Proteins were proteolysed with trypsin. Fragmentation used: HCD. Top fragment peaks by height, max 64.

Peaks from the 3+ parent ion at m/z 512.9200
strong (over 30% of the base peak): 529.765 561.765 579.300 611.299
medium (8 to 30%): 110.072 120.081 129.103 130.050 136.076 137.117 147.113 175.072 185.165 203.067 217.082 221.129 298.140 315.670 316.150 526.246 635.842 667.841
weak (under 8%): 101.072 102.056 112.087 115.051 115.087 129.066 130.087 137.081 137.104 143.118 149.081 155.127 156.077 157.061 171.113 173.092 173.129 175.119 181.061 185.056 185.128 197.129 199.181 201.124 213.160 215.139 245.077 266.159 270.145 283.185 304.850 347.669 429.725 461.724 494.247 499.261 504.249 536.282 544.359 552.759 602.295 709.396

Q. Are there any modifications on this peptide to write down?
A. Yep: oxidation on M11.

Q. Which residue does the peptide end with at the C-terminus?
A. Arginine, i.e. R.

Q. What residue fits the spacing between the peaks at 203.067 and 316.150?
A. Delta = 113.083; match: leucine or isoleucine (L/I) (residue mass 113.084).

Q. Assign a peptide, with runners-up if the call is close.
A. DSIVAELDREM[Oxidation]SR (90%)

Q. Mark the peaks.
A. y1+ (175.12); y5++ (347.67); y7++ (461.72); y8++ (526.25); y9++ (561.77); y10++ (611.30); y11++ (667.84); b2+ (203.07); b3+ (316.15); y5-CH4SO++ (315.67); y7-CH4SO++ (429.73); y8-CH4SO++ (494.25); y9-CH4SO++ (529.77); y9-H2O++ (552.76); y10-CH4SO++ (579.30); y10-H2O++ (602.30); y11-CH4SO++ (635.84); b2-H2O+ (185.06); b3-H2O+ (298.14); a2+ (175.07); immonium E (102.06); immonium R-NH3 (112.09)